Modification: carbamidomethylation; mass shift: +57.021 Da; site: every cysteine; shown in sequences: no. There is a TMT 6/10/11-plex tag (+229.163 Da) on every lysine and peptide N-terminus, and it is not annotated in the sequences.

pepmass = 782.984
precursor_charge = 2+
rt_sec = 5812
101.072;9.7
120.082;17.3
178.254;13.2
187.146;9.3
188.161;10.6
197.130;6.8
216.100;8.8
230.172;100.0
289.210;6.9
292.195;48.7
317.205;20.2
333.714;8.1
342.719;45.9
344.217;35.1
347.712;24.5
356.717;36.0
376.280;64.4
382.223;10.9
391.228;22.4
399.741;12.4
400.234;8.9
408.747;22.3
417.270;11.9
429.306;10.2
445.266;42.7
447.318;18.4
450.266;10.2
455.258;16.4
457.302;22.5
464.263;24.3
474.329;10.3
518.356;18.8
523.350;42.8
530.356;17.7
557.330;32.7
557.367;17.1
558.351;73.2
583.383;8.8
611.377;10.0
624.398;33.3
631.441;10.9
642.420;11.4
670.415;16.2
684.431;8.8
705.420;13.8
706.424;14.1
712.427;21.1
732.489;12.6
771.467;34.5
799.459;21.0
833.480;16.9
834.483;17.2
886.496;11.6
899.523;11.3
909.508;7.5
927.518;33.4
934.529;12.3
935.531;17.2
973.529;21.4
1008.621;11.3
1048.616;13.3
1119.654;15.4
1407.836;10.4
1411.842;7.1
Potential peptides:
1. SQLFQTLAAK, confident
Elemental formula: C66[13C]8H123N15[15N]2O19
Theoretical neutral mass: 1563.9390 Da
Share of listed intensity explained: 37%
Cleavages seen: 9 of 9
Protein match: Uncharacterized protein (Dhaf_1151, B8G0Z5)
Precursor neutral mass: 1563.953 Da
Specificity: one end was not made by the enzyme
Annotation: 376.280 = y1; 447.318 = y2; 518.356 = y3; 631.441 = y4; 732.489 = y5; 317.205 = b1; 445.266 = b2; 558.351 = b3; 705.420 = b4; 833.480 = b5; 934.529 = b6; 429.306 = y2-H2O; 289.210 = a1; 417.270 = a2; 530.356 = a3; 101.072 = immonium Q; 120.082 = immonium F; 230.172 = tag ion; 834.483 = b5 isotope

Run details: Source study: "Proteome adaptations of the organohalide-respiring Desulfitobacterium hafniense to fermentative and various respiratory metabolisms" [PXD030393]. Sample species: Desulfitobacterium hafniense DCB-2. Recorded for this sample: strain: DCB-2; material: cells; extract: OFF-Gel peptide fraction; fraction: 12. The protease used was trypsin. Setup: Orbitrap Fusion Lumos, HCD.